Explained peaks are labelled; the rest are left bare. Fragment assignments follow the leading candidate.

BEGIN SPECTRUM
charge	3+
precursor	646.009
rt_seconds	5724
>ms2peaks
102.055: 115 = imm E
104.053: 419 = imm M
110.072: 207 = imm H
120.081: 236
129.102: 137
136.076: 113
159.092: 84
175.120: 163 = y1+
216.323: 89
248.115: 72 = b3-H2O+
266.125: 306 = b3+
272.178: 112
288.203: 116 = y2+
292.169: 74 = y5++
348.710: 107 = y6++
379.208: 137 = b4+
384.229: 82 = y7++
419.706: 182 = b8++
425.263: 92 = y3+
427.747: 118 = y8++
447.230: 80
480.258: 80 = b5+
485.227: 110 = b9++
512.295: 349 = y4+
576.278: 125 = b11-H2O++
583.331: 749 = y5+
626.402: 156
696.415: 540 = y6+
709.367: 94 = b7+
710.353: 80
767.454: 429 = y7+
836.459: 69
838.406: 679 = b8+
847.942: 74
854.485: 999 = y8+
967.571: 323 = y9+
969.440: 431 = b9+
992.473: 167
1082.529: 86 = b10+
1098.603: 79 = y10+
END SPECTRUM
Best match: GAHLTTQEMLSALASHIR
Posterior probability: 99%
Lower-ranked matches: none in contention
Modifications: none; Explained intensity: 84%; Bonds covered: 14 of 17; From protein: Large ribosomal subunit protein mL53 (Mrpl53, Q9D1H8); Taxon: Mus musculus; Measured neutral mass: 1935.005 Da

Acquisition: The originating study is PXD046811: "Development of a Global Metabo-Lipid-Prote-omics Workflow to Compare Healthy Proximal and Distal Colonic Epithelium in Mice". Biological source: Mus musculus. enzyme=trypsin. The instrument in this experiment was Q Exactive HF-X; ions were fragmented by HCD.